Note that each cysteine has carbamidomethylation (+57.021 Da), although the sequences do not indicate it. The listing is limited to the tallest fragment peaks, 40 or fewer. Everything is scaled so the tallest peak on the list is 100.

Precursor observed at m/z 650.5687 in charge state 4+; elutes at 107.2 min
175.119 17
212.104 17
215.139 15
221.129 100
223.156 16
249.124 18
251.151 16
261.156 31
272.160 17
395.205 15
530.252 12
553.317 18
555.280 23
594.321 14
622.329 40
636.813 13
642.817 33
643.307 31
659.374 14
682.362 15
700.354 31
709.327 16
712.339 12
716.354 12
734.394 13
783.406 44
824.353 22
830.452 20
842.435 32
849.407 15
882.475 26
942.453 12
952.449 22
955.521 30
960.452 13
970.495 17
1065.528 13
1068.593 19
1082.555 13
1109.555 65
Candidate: HIGSINPNCDVVEVIKDGYENAR, 0.90
Modifications: only the fixed ones
Molecular formula: C110H175N33O38S
Theoretical neutral mass: 2598.2496 Da
Mass error: -1.5 ppm
Bond coverage: 8 of 22
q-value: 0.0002
From protein: [Pyruvate dehydrogenase (acetyl-transferring)] kinase isozyme 1, mitochondrial (Pdk1, Q63065)
Species: Rattus norvegicus
Neutral mass: 2598.246 Da
Fragment matches:
- 175.119: y1
- 223.156: a2
- 251.151: b2
- 395.205: b4
- 622.329: b6
- 709.327: y6
- 824.353: y7
- 952.449: y8
- 1065.528: y9
Probable co-eluting peptide: RQEVISELLVTEAAHVR, charge 3, m/z 650.70; its peaks: y5 553.317, y6 682.362, y7 783.406, b7 842.435, y8 882.475, b8 955.521

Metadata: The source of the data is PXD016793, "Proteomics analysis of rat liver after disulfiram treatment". In terms of species, the sample is from Rattus norvegicus. Experimental condition: strain: Sprague-Dawley; material: liver; treatment: none (standard diet alone); dose: 0 mg/kg body weight; medium: standard diet; time: 12 weeks. Protease: trypsin. The instrument in this experiment was Q Exactive; ions were fragmented by HCD.